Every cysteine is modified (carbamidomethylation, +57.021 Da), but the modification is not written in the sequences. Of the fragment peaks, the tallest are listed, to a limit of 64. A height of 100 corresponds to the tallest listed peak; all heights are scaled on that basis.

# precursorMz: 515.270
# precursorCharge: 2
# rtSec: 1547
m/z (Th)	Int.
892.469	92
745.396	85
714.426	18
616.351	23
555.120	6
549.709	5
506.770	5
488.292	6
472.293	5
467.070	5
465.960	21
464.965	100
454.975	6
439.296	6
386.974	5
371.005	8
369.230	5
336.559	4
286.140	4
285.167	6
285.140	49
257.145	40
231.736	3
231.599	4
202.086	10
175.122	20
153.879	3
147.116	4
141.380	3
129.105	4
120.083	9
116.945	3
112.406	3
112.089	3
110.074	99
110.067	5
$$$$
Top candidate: HFEQ[+0.9840]LNLK - 60%; HFEQLN[+0.9840]LK - 10%; anything else - 30%
The peaks do not settle the modification site.
Observed mass: 1028.525 Da
Annotation for the first candidate: 110.07 = imm. H, 120.08 = imm. F, 147.12 = y1, 257.15 = a2, 745.40 = y6, 892.47 = y7

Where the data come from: Material from Homo sapiens was analysed. The spectra were recorded with HCD fragmentation.